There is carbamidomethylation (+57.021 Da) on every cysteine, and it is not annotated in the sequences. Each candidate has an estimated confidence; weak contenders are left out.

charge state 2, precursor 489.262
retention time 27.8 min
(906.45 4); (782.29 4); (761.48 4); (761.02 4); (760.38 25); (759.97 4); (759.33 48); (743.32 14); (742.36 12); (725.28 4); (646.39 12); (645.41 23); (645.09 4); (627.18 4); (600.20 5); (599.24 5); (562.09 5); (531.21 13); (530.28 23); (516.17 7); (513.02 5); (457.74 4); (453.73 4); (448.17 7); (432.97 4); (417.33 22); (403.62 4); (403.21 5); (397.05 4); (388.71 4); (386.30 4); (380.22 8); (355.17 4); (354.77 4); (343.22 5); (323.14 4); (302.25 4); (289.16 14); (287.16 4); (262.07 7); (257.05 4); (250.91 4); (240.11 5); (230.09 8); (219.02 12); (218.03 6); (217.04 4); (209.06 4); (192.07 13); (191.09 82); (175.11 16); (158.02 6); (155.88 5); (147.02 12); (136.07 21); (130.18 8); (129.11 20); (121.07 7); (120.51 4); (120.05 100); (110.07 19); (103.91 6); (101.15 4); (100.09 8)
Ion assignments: y1 +R 175.11 | y2 +N 289.16 | y3 +K 417.33 | y4 +L 530.28 | y5 +D 645.41 | y6 +N 759.33 | y7 +F 906.45 | b2 +AF 219.02 | b4 +ND 448.17 | y1-NH3 158.02 | y6-NH3 742.36 | a2 191.09 | imm F 120.05 | y5 13C 646.39
Interpretation: AFNDLKNR, very strong, 99%
Modified residues: none
Monoisotopic mass: 976.5090 Da
Matched intensity: 53%

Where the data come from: The sample was obtained from Mus musculus. Peptides were produced with trypsin as the protease. Expect fragment mass errors of up to 0.5 m/z.